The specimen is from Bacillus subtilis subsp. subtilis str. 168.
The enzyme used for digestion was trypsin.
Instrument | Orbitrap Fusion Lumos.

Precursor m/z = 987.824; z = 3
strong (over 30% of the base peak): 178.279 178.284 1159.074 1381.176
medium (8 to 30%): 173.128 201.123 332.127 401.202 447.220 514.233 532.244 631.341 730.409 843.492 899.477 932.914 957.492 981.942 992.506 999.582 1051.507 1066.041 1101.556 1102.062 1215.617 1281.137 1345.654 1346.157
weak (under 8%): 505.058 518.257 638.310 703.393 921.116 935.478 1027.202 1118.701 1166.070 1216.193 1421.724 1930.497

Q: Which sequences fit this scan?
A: TVAEMIDAFADARDDQNVGVIVLAGAGDK
Confidence in the match: very strong

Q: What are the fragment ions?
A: 1159.07 y23++ | 1381.18 y27++ | 1215.62 y24++ | 173.13 a2+ | 992.51 y20++ | 1346.16 y26++ isotope | 1281.14 y25++ | 1066.04 y21++ | 1102.06 y22++ isotope | 999.58 y11+ | 843.49 y9+ | 401.20 b4+ | 201.12 b2+ | 631.34 y7+ | 514.23 b5-H2O+ | 899.48 y18++ | 447.22 y5+ | 532.24 b5+ | 730.41 y8+ | 981.94 b18++ | 1101.56 y22++ | 332.13 int AEM | 1345.65 y26++ | 518.26 y6+ | 1166.07 b22++ | 921.12 y27+++